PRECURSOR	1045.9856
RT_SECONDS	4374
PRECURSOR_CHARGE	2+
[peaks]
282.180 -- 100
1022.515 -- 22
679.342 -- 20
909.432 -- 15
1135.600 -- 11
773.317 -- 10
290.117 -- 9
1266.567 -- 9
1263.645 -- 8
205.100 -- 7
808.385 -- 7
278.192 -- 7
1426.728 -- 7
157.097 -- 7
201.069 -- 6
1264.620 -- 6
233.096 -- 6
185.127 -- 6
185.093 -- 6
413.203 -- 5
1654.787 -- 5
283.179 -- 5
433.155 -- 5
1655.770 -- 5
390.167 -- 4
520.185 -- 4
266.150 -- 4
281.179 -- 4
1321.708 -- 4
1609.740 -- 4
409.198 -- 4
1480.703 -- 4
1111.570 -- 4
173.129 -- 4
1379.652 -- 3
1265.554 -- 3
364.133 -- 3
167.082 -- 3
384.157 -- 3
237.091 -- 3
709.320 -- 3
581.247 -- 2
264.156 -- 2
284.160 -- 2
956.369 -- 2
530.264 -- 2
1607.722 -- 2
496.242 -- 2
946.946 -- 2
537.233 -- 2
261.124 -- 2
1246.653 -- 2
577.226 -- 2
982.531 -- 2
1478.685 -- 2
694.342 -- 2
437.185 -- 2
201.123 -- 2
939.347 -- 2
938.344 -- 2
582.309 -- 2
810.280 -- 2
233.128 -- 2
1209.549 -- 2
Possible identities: {"TMGFC[+125.0477]YQILTEPNADPR[+10.0083]": "90%"}
Protein: Importin-7 (IPO7, O95373) | Residues: 411-427
Identified fragments: y1 at 185.127, y2 at 282.180, y6 at 679.342, y7 at 808.385, y8 at 909.432, y9 at 1022.515, y10 at 1135.600, y11 at 1263.645, y12 at 1426.728, y13 at 1654.787, b2 at 233.096, b3 at 290.117, b4 at 437.185, b7 at 956.369, b7-H2O at 938.344, b7-NH3 at 939.347, b10-NH3 at 1266.567, a2 at 205.100, GFC[+125.0477] internal at 433.155, C[+125.0477]YQ internal at 520.185

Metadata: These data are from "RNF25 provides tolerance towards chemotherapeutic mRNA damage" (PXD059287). The sample was taken from Homo sapiens. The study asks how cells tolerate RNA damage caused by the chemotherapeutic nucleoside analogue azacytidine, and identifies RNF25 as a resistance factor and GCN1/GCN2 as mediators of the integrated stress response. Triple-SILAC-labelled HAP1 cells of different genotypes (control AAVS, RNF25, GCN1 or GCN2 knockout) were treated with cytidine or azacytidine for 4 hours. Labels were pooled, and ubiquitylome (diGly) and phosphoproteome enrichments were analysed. Recorded for this sample: strain: HAP1; material: cells; dose: 5 µM; time: 4 hours; extract: diGly (ubiquitin remnant) peptide enrichment. enzyme=trypsin. Instrument: Q Exactive Plus; fragmentation: HCD.